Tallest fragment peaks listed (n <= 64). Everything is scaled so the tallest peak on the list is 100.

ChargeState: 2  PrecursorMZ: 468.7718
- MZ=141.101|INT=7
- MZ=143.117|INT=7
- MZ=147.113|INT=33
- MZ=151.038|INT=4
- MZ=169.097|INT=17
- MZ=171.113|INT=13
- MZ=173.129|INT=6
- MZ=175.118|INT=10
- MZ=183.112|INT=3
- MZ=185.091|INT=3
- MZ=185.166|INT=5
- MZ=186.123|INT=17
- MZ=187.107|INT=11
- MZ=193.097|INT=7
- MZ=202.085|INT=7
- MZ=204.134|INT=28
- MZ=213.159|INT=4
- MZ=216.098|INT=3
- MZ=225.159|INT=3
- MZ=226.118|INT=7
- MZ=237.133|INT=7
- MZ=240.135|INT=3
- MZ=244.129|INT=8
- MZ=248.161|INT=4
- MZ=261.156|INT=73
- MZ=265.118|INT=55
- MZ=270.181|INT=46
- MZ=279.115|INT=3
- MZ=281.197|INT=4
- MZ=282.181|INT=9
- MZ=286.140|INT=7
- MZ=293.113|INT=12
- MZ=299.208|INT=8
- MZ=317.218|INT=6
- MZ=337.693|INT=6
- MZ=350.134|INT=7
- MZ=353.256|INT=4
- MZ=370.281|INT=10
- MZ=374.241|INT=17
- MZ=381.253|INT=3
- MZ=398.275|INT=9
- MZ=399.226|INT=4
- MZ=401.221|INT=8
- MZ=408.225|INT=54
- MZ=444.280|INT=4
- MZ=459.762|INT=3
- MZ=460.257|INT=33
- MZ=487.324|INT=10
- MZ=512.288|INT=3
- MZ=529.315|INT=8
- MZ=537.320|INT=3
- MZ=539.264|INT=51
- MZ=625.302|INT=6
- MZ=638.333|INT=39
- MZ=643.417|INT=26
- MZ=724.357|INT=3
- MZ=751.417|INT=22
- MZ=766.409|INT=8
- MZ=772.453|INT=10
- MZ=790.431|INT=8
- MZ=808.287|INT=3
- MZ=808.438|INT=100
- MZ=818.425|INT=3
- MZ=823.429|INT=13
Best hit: KGLVMFGGK
Est. probability: 0.99
Other candidates: none close
Explained intensity: 69%
Bonds covered: 8 of 8
Residues whose order the peaks leave open: none
Peak assignments:
808.438,y8
261.156,y3
408.225,y4
539.264,y5
270.181,int(GLV)
638.333,y6
147.113,y1
460.257,prec-17^2
204.134,y2
751.417,y7
186.123,b2
169.097,b2-17
171.113,int(GL)
187.107,y2-17
370.281,a4
398.275,b4
282.181,b3-17
529.315,b5
401.221,int(GLVM)
299.208,b3
790.431,b8
244.129,y3-17
143.117,int(GL-28)
185.166,int(LV-28)
281.197,b3-18
213.159,int(LV)
512.288,b5-17
459.762,prec-18^2
381.253,b4-17
279.115,int(MF)

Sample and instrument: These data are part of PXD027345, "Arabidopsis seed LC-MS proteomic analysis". Derived from Arabidopsis thaliana. Sample details: strain: Columbia-0; material: germinating seeds; genotype: wild type; extract: total protein, chloroform/methanol precipitation, tryptic digest. Enzyme used for proteolysis: trypsin. Setup: Q Exactive HF, HCD.